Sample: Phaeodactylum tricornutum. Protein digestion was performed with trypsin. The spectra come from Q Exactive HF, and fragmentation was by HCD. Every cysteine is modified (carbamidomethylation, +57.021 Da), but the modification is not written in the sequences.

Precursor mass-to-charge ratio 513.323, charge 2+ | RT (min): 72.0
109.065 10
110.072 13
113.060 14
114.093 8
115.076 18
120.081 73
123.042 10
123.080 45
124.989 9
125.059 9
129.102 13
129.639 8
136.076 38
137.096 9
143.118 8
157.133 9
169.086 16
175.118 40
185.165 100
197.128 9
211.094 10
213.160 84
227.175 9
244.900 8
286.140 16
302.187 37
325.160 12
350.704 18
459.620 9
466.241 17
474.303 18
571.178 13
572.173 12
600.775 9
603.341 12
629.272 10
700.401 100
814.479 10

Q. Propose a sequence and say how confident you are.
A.
1. LVIPEVSLR (0.99)

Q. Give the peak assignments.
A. y1 175.118, y4 474.303, y5 603.341, y6 700.401, y6 2+ 350.704, b2 213.160, a2 185.165

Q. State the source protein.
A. Uncharacterized protein (PTTT1_LOCUS32869, A0A8J9TRA0), residues 478 to 486.

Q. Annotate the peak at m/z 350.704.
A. The peak at m/z 350.704 is assigned to y6 2+, which represents the last 6 residues (PEVSLR), charge 2+.

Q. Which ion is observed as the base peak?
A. The ion y6 gives the peak at m/z 700.401; it corresponds to the last 6 residues (PEVSLR), charge 1+.

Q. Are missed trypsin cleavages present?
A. There are none.